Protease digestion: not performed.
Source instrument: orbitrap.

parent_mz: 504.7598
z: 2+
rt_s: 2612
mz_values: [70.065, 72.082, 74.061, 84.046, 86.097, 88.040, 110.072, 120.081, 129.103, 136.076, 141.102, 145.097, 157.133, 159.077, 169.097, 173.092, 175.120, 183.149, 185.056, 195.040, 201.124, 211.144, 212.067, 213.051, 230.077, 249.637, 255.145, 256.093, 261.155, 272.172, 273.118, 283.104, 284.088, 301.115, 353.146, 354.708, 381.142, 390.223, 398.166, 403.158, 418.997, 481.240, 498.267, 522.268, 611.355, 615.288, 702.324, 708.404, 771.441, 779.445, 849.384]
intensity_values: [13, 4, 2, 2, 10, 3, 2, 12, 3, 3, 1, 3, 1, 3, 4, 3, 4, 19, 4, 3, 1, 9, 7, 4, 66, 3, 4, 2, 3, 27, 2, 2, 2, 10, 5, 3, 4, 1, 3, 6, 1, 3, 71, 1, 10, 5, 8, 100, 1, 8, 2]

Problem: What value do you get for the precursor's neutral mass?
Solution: 1007.505 Da; that is (m/z − 1.00728) times 2.

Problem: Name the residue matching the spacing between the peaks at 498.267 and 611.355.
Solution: gap=113.088; residue=leucine or isoleucine (L/I); residue mass=113.084

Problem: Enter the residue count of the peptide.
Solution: Its length is 9 residues.

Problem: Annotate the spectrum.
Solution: [(175.120, "y1"), (272.172, "y2"), (498.267, "y4"), (249.637, "y4^2+"), (611.355, "y5"), (708.404, "y6"), (354.708, "y6^2+"), (779.445, "y7"), (390.223, "y7^2+"), (230.077, "b2"), (301.115, "b3"), (398.166, "b4"), (255.145, "y2-17"), (481.240, "y4-17"), (212.067, "b2-18"), (213.051, "b2-17"), (283.104, "b3-18"), (284.088, "b3-17"), (381.142, "b4-17"), (88.040, "a1"), (273.118, "a3"), (141.102, "AP-28 internal"), (169.097, "AP internal"), (183.149, "PI-28 internal"), (211.144, "PI internal"), (70.065, "P immonium"), (84.046, "E-18 immonium"), (86.097, "L/I immonium")]

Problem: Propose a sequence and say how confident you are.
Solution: DNAPIPEPR (confident)

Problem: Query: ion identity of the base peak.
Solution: Assignment for m/z 708.404: y6, i.e. the last 6 residues (PIPEPR), charge 1+.

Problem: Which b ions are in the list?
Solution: b2, b3 and b4.

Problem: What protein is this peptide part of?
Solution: Cadherin-1 (CDH1, P12830), residues 590 to 598.

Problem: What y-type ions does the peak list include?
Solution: y1, y2, y4, y5, y6 and y7.